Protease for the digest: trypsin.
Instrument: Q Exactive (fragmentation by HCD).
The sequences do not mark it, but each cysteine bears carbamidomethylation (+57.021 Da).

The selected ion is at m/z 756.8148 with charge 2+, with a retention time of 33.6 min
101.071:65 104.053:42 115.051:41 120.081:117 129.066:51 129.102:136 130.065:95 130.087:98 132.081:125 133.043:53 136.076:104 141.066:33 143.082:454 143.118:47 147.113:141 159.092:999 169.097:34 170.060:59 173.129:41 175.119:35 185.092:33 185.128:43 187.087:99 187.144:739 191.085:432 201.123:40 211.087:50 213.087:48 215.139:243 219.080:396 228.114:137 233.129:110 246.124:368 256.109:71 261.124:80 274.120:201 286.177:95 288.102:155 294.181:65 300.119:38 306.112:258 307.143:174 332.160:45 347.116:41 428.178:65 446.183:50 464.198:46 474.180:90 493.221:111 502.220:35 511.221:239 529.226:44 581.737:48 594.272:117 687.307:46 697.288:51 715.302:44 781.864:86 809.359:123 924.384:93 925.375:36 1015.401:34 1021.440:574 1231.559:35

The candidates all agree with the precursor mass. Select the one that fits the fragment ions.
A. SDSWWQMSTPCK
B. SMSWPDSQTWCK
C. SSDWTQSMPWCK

SMSWPDSQTWCK, choice B.

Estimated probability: 99%
Peak labels:
147.113,y(1) +K
307.143,y(2) +C
493.221,y(3) +W
594.272,y(4) +T
809.359,y(6) +SQ
924.384,y(7) +D
1021.440,y(8) +P
511.221,y(8)++
219.080,b(2) +SM
306.112,b(3) +S
129.102,y(1)-H2O
130.087,y(1)-NH3
502.220,y(8)-H2O++
288.102,b(3)-H2O
474.180,b(4)-H2O
191.085,a(2)
185.092,int. PD-CO
213.087,int. PD
246.124,int. SW-CO
256.109,int. SW-H2O
274.120,int. SW
300.119,int. PDS
347.116,int. WC
428.178,int. PDSQ
529.226,int. PDSQT
715.302,int. PDSQTW
101.071,immonium Q
104.053,immonium M
133.043,immonium C(cam)
159.092,immonium W